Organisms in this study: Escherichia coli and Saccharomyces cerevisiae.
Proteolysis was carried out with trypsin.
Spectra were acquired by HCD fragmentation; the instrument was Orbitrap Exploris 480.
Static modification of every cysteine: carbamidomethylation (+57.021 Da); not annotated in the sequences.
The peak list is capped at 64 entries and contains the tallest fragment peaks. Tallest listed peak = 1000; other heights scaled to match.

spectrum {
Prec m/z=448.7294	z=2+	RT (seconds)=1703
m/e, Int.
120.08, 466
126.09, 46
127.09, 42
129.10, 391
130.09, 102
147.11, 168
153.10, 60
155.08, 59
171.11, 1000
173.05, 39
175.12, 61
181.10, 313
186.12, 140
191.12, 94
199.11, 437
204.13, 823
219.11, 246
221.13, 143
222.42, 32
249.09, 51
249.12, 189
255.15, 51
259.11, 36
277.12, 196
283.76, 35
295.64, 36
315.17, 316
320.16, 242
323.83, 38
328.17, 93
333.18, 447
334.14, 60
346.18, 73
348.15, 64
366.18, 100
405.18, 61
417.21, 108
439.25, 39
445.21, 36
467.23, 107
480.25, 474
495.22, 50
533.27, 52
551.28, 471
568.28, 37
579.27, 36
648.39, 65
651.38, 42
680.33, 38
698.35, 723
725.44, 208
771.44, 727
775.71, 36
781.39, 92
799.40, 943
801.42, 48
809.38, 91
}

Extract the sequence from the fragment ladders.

A precursor at m/z 448.7294 with charge 2+ means a neutral mass of 895.444 Da.

y series, C-terminal end first, starting from the mass of water plus a proton (19.018):
y1 147.11: +128.09 = K
y2 204.13: +57.02 = G
y3 333.18: +129.05 = E
y4 480.25: +147.07 = F
y5 551.28: +71.03 = A
y6 698.35: +147.07 = F
y7 799.40: +101.05 = T
Remaining mass between the last y ion and MH+: 97.05 = P

b series from the N-terminal end, starting value H+ (1.007):
b2 199.11: +198.10 = a gap that could be P + T
b3 346.18: +147.07 = F
b4 417.21: +71.03 = A

Peptide match PTFAFEGK; calc. mass 895.444 Da.

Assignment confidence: almost certain, 99%
Ions assigned:
a2: 171.11
y7: 799.40
y2: 204.13
y6: 698.35
y4: 480.25
y5: 551.28
imm F: 120.08
y3: 333.18
b2: 199.11
y1-H2O: 129.10
y3-H2O: 315.17
b2-H2O: 181.10
int. FA: 219.11
int. TFA: 320.16
int. FE: 277.12
int. TF: 249.12
y1: 147.11
int. TF-CO: 221.13
y2-H2O: 186.12
b4: 417.21
int. TFAF: 467.23
y1-NH3: 130.09
int. FAF: 366.18
int. FA-CO: 191.12
b3-H2O: 328.17
y7-H2O: 781.39
b3: 346.18
int. AFE: 348.15
int. AFEG: 405.18
y5-H2O: 533.27
int. FAFE: 495.22
int. FE-H2O: 259.11